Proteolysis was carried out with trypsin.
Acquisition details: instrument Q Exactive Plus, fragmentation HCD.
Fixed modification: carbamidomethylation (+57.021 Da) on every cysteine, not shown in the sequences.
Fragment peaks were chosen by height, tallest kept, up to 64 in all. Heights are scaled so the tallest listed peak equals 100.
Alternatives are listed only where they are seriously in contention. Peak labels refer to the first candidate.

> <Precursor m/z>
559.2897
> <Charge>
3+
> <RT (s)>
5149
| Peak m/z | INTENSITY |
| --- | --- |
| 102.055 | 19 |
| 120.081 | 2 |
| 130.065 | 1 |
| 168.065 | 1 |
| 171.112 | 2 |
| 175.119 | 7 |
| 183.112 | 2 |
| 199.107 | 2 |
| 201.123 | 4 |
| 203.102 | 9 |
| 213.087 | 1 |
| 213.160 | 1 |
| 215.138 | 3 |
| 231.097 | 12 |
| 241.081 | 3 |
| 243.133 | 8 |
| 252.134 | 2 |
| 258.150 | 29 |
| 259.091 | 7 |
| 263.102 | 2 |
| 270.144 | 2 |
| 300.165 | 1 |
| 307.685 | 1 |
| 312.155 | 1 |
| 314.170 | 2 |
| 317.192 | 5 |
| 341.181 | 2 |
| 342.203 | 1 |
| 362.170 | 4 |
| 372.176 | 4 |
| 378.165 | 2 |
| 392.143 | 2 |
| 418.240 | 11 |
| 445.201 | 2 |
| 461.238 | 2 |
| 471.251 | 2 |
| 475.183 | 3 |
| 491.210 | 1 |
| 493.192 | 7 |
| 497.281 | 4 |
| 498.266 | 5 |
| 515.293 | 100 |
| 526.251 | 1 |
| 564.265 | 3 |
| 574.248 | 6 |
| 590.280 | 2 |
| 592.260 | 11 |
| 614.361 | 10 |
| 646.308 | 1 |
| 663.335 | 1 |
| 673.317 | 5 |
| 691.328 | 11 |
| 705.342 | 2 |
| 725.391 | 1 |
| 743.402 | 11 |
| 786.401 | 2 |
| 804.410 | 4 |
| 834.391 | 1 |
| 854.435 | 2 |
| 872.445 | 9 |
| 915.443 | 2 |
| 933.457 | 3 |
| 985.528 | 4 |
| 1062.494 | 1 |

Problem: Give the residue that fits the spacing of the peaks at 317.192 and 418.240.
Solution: Observed 101.048, residue mass 101.048, matched to threonine (T).

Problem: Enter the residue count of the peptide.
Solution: The peptide has 15 residues.

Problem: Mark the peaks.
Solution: {"y1": 175.119, "y3": 317.192, "y4": 418.240, "y5": 515.293, "y5(2+)": 258.150, "y6": 614.361, "y6(2+)": 307.685, "y7": 743.402, "y8": 872.445, "y9": 985.528, "b2": 231.097, "b3": 378.165, "b4": 493.192, "b5": 592.260, "b6": 691.328, "b7": 804.410, "b8": 933.457, "b9": 1062.494, "y3-17": 300.165, "y5-18": 497.281, "y5-17": 498.266, "y7-18": 725.391, "y8-18": 854.435, "b2-18": 213.087, "b4-18": 475.183, "b5-18": 574.248, "b6-18": 673.317, "b7-18": 786.401, "b8-18": 915.443, "a2": 203.102, "a5": 564.265, "a6": 663.335, "int(PT-28)": 171.112, "int(PT)": 199.107, "int(VL)": 213.160, "int(LE-28)": 215.138, "int(EE-18)": 241.081, "int(LE)": 243.133, "int(PTA-18)": 252.134, "int(EE)": 259.091, "int(FD)": 263.102, "int(PTA)": 270.144, "int(DVV)": 314.170, "int(PTAA)": 341.181, "int(VLE)": 342.203, "int(FDV)": 362.170, "int(LEE)": 372.176, "int(EFD)": 392.143, "int(FDVV)": 461.238, "int(EFDV)": 491.210, "Imm-E": 102.055, "Imm-F": 120.081}

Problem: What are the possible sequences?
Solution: TEFDVVLEEVPTAAR - confident, 99%

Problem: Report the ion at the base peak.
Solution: At m/z 515.293: y5, corresponding to the last 5 residues (PTAAR), charge 1+.

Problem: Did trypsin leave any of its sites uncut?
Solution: Missed sites: 0.

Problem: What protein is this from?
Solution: Ribosomal protein L7/L12 C-terminal domain-containing protein (AXG93_1217s1330, A0A176VU76), residues 124 to 138 (shared; other genes: 1).

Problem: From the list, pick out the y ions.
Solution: y1, y3, y4, y5, y6, y7, y8 and y9.